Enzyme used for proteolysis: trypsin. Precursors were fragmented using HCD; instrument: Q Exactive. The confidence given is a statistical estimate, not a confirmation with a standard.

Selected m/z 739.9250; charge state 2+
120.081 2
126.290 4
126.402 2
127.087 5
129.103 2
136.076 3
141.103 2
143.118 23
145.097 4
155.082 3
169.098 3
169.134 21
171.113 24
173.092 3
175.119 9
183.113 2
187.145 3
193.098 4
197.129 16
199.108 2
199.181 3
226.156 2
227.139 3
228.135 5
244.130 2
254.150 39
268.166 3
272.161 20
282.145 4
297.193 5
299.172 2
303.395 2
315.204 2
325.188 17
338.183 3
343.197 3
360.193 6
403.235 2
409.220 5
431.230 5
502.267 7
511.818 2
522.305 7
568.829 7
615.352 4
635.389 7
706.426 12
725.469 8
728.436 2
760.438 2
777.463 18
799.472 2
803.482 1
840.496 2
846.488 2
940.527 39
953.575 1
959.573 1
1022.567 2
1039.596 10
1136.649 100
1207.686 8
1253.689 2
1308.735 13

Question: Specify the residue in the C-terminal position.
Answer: Arginine [R].

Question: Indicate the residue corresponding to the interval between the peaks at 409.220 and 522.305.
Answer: The observed gap, 113.085, agrees with the residue mass of leucine or isoleucine (L/I), 113.084.

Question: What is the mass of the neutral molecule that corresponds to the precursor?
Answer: The neutral mass is 1477.835 Da, from (m/z − 1.00728) × 2.

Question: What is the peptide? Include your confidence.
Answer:
1. AVTAPVYAAILAYR: very high

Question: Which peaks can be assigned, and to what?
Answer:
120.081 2 ?
126.290 4 ?
126.402 2 ?
127.087 5 ?
129.103 2 ?
136.076 3 imm. Y
141.103 2 internal AP-CO
143.118 23 a2
145.097 4 internal TA-CO
155.082 3 internal TA-H2O
169.098 3 internal AP
169.134 21 internal PV-CO
171.113 24 b2
173.092 3 internal TA
175.119 9 y1
183.113 2 ?
187.145 3 ?
193.098 4 ?
197.129 16 internal PV
199.108 2 ?
199.181 3 ?
226.156 2 ?
227.139 3 ?
228.135 5 ?
244.130 2 ?
254.150 39 b3-H2O
268.166 3 internal APV
272.161 20 b3
282.145 4 ?
297.193 5 ?
299.172 2 ?
303.395 2 ?
315.204 2 a4
325.188 17 b4-H2O
338.183 3 y2
343.197 3 b4
360.193 6 internal PVY
403.235 2 ?
409.220 5 y3
431.230 5 internal APVY
502.267 7 internal PVYAA
511.818 2 ?
522.305 7 y4
568.829 7 y10^2+
615.352 4 internal PVYAAI
635.389 7 y5
706.426 12 y6
725.469 8 ?
728.436 2 ?
760.438 2 y7-NH3
777.463 18 y7
799.472 2 ?
803.482 1 ?
840.496 2 ?
846.488 2 ?
940.527 39 y8
953.575 1 ?
959.573 1 ?
1022.567 2 y9-NH3
1039.596 10 y9
1136.649 100 y10
1207.686 8 y11
1253.689 2 ?
1308.735 13 y12